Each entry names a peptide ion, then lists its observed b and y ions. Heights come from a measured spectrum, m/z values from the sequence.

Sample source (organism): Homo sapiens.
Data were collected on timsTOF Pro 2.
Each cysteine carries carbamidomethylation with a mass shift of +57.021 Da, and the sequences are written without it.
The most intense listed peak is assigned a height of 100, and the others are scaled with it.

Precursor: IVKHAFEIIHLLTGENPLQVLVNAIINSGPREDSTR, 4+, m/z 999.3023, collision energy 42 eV
```
341.255 → 86.0 (b3)
363.199 → 72.0 (y3)
430.715 → 61.3 (y7++)
459.225 → 25.8 (y8++)
469.777 → 10.8 (b8++)
478.314 → 21.5 (b4)
549.351 → 34.4 (b5)
559.763 → 39.8 (y10++)
594.848 → 47.3 (b10++)
651.390 → 100.0 (b11++)
707.932 → 36.5 (b12++)
758.456 → 21.5 (b13++)
786.967 → 38.7 (b14++)
814.921 → 12.9 (y15++)
825.462 → 28.0 (b7)
871.463 → 10.8 (y16++)
908.509 → 46.2 (b16++)
920.997 → 12.9 (y17++)
938.546 → 21.5 (b8)
957.036 → 53.8 (b17++)
985.027 → 11.8 (y18++)
1013.578 → 53.8 (b18++)
1041.569 → 37.6 (y19++)
1051.630 → 50.5 (b9)
1077.607 → 41.9 (b19++)
1090.095 → 75.3 (y20++)
1127.141 → 23.7 (b20++)
1183.683 → 11.8 (b21++)
1188.689 → 11.8 (b10)
1211.638 → 23.7 (y22++)
1231.603 → 11.8 (y11)
1240.149 → 64.5 (y23++)
1290.672 → 61.3 (y24++)
1347.214 → 28.0 (y25++)
1382.300 → 60.2 (b25++)
1414.857 → 10.8 (b12)
1495.863 → 51.6 (b27++)
```

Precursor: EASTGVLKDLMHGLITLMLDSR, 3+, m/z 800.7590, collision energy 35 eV
```
262.151 → 100.0 (y2)
490.262 → 50.7 (y4)
559.816 → 31.3 (y10++)
621.302 → 50.7 (y5)
628.345 → 34.3 (y11++)
641.827 → 80.6 (b12++)
670.337 → 37.3 (b13++)
693.865 → 98.5 (y12++)
726.879 → 17.9 (b14++)
734.387 → 50.7 (y6)
750.407 → 89.6 (y13++)
835.434 → 74.6 (y7)
871.968 → 29.9 (y15++)
890.487 → 16.4 (b17++)
901.463 → 14.9 (b9)
928.510 → 59.7 (y16++)
948.518 → 34.3 (y8)
956.008 → 52.2 (b18++)
1006.555 → 61.2 (y18++)
1070.063 → 19.4 (b20++)
1118.624 → 14.9 (y10)
1145.587 → 14.9 (b11)
1386.723 → 31.3 (y12)
```

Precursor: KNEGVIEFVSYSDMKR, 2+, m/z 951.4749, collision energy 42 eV
```
372.188 → 100.0 (b3)
434.254 → 87.3 (y3)
528.278 → 88.7 (b5)
636.313 → 16.9 (y5)
641.362 → 33.8 (b6)
770.404 → 43.7 (b7)
799.377 → 69.0 (y6)
886.409 → 76.1 (y7)
917.473 → 14.1 (b8)
985.477 → 15.5 (y8)
1103.573 → 14.1 (b10)
1132.546 → 14.1 (y9)
1261.588 → 50.7 (y10)
1353.668 → 81.7 (b12)
1374.672 → 14.1 (y11)
1659.805 → 28.2 (y14)
```

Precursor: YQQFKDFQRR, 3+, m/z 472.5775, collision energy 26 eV
```
292.129 → 10.1 (b2)
303.677 → 91.6 (y4++)
361.191 → 40.3 (y5++)
425.238 → 49.6 (y6++)
498.772 → 54.6 (y7++)
562.802 → 100.0 (y8++)
606.347 → 37.8 (y4)
626.831 → 46.2 (y9++)
721.374 → 18.5 (y5)
849.469 → 16.8 (y6)
```

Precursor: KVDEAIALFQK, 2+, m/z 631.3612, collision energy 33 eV
```
228.171 → 36.4 (b2)
343.198 → 31.8 (b3)
422.240 → 34.8 (y3)
472.240 → 93.9 (b4)
535.324 → 34.8 (y4)
543.277 → 37.9 (b5)
606.361 → 66.7 (y5)
727.398 → 36.4 (b7)
790.482 → 37.9 (y7)
840.483 → 40.9 (b8)
987.551 → 15.1 (b9)
1034.552 → 100.0 (y9)
1115.609 → 15.1 (b10)
1133.620 → 66.7 (y10)
```

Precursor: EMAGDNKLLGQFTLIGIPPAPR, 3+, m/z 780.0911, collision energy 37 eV
```
261.090 → 8.2 (b2)
269.161 → 14.6 (y5++)
332.127 → 8.6 (b3)
440.262 → 27.2 (y4)
504.176 → 4.1 (b5)
515.255 → 9.3 (b10++)
537.314 → 100.0 (y5)
579.285 → 20.5 (b11++)
618.219 → 3.7 (b6)
650.398 → 18.3 (y6)
652.819 → 11.2 (b12++)
703.343 → 20.2 (b13++)
707.420 → 31.0 (y7)
746.314 → 4.1 (b7)
820.504 → 14.9 (y8)
859.398 → 3.7 (b8)
933.588 → 8.6 (y9)
972.482 → 17.2 (b9)
975.562 → 11.6 (y18++)
1029.503 → 13.4 (b10)
1034.636 → 13.1 (y10)
1039.591 → 3.7 (y20++)
1181.704 → 3.7 (y11)
1479.868 → 3.7 (y14)
1518.762 → 4.1 (b14)
```

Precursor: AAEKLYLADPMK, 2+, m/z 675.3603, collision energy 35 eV
```
272.124 → 32.5 (b3)
278.153 → 21.4 (y2)
375.206 → 51.3 (y3)
400.219 → 74.4 (b4)
490.233 → 53.9 (y4)
513.303 → 61.5 (b5)
561.270 → 43.6 (y5)
674.354 → 19.7 (y6)
676.366 → 100.0 (b6)
789.451 → 17.9 (b7)
837.417 → 30.8 (y7)
860.488 → 18.8 (b8)
950.502 → 21.4 (y8)
975.515 → 20.5 (b9)
1078.597 → 19.7 (y9)
```

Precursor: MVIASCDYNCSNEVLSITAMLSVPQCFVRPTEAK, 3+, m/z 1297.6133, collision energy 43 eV
```
344.200 → 16.1 (b3)
415.237 → 29.6 (b4)
502.269 → 49.4 (b5)
545.293 → 54.3 (y5)
662.300 → 35.8 (b6)
666.840 → 34.6 (y11++)
759.890 → 58.0 (y13++)
881.953 → 100.0 (y15++)
967.995 → 70.4 (y17++)
1054.433 → 25.9 (b9)
1068.053 → 43.2 (y19++)
1301.496 → 29.6 (b11)
1332.673 → 29.6 (y11)
1339.188 → 14.8 (y24++)
1415.539 → 14.8 (b12)
1419.203 → 16.1 (y25++)
1476.225 → 34.6 (y26++)
1557.756 → 74.1 (y27++)
```

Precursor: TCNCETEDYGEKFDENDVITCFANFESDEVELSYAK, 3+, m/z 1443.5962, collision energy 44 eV
```
665.202 → 76.3 (b5)
710.372 → 55.3 (y6)
874.904 → 29.0 (y15++)
1061.985 → 26.3 (y18++)
1160.454 → 100.0 (b19++)
1173.382 → 76.3 (b9)
1269.584 → 63.1 (y11)
1400.046 → 26.3 (b23++)
1578.703 → 55.3 (y27++)
1601.733 → 79.0 (y14)
```

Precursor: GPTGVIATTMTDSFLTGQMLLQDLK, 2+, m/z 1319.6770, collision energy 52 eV
```
313.151 → 37.9 (b4)
412.219 → 19.0 (b5)
503.282 → 20.7 (y4)
525.303 → 84.5 (b6)
697.388 → 44.8 (b8)
729.451 → 67.2 (y6)
798.436 → 17.2 (b9)
929.476 → 53.5 (b10)
1030.524 → 17.2 (b11)
1145.551 → 36.2 (b12)
1146.619 → 87.9 (y10)
1379.651 → 100.0 (b14)
1493.803 → 19.0 (y13)
```

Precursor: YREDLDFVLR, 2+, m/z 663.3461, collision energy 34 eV
```
288.203 → 100.0 (y2)
534.340 → 68.4 (y4)
564.241 → 65.8 (b4)
649.367 → 30.3 (y5)
762.451 → 46.0 (y6)
792.352 → 27.6 (b6)
877.478 → 29.0 (y7)
939.421 → 27.6 (b7)
1006.520 → 15.8 (y8)
1038.489 → 43.4 (b8)
1151.573 → 34.2 (b9)
```

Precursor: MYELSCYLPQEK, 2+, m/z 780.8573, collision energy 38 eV
```
276.155 → 17.4 (y2)
295.111 → 27.2 (b2)
404.214 → 6.0 (y3)
424.154 → 78.8 (b3)
501.267 → 100.0 (y4)
537.238 → 19.0 (b4)
614.351 → 33.7 (y5)
624.270 → 15.2 (b5)
777.414 → 6.0 (y6)
937.445 → 13.0 (y7)
947.364 → 5.4 (b7)
1024.477 → 35.3 (y8)
1060.448 → 6.0 (b8)
1137.561 → 44.6 (y9)
1157.501 → 19.6 (b9)
1266.604 → 33.7 (y10)
1429.667 → 5.4 (y11)
```